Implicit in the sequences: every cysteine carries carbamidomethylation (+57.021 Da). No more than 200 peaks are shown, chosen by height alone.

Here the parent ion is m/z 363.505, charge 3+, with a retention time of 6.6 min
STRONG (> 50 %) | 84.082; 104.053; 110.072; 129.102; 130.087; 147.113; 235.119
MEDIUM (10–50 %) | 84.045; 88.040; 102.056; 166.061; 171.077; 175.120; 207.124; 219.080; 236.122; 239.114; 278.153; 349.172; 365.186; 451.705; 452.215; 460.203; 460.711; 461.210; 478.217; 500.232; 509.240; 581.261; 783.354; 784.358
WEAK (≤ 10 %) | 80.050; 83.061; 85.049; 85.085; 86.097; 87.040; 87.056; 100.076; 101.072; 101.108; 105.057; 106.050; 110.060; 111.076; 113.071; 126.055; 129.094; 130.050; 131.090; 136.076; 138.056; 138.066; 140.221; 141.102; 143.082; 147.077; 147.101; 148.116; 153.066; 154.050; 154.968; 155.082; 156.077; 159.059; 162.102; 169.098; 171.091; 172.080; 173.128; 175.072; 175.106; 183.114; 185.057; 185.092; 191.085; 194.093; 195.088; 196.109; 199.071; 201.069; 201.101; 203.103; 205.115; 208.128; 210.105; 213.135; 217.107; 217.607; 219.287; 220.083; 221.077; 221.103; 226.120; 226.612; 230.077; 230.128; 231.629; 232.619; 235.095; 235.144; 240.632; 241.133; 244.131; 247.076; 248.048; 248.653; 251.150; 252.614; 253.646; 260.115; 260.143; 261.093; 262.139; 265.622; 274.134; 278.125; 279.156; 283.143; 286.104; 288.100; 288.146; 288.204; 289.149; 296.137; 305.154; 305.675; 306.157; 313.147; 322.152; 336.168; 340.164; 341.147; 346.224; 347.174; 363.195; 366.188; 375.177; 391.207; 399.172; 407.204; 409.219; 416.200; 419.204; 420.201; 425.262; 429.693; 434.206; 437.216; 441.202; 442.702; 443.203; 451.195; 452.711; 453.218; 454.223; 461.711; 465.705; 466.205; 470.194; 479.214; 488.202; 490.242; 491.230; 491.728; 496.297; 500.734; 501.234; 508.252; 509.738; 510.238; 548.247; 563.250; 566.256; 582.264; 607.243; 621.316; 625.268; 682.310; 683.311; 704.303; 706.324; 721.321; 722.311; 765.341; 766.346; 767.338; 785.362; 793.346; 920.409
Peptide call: APHTTESSMK (confidence 0.99)
Modified residues: none
Chemical formula: C44H73N13O17S
Theoretical neutral mass: 1087.4968 Da
Intensity explained: 67%
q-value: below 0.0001
Fragment matches: y1 (147.113), y2 (278.153), y3 (365.186), y4 (452.215), y4++ (226.612), y5 (581.261), y6 (682.310), y7 (783.354), y8 (920.409), y8++ (460.711), y9++ (509.240), b2 (169.098), b3 (306.157), b4 (407.204), b5 (508.252), y1-H2O (129.102), y1-NH3 (130.087), y2-H2O (260.143), y3-H2O (347.174), y4-H2O (434.206), y5-H2O (563.250), y7-H2O (765.341), y8-H2O++ (451.705), y9-H2O++ (500.232), b3-H2O (288.146), b5-H2O (490.242), b8-H2O (793.346), a2 (141.102), internal SS-CO (147.077), internal SS (175.072), internal TT-CO (175.106), internal TT-H2O (185.092), internal SM-CO (191.085), internal SM-H2O (201.069), internal TT (203.103), internal PH-CO (207.124), internal SM (219.080), internal HT-H2O (221.103), internal PH (235.119), internal HT (239.114), internal HTT-H2O (322.152), internal PHT (336.168), internal HTT (340.164), internal PHTT (437.216), internal PHTTE (566.256), imm E-H2O (84.045), imm K-NH3 (84.082), imm K (101.108), imm E (102.056), imm M (104.053), imm H (110.072), imm E-H2O isotope (85.049), imm K-NH3 isotope (85.085), imm M isotope (105.057), imm H isotope (111.076), y1-NH3 isotope (131.090), y1 isotope (148.116), internal PH-CO isotope (208.128), internal SM isotope (220.083), internal PH isotope (236.122), y2 isotope (279.156), b3-H2O isotope (289.149), y3 isotope (366.188), y4 isotope (453.218), y4 2nd isotope (454.223), y8++ isotope (461.210), y8++ 2nd isotope (461.711), y9-H2O++ isotope (500.734), y9-H2O++ 2nd isotope (501.234), y9++ isotope (509.738), y9++ 2nd isotope (510.238), y5 isotope (582.264), y6 isotope (683.311), y7-H2O isotope (766.346), y7 isotope (784.358), y7 2nd isotope (785.362)

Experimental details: Protein digestion was performed with trypsin. Ion dissociation was performed by HCD.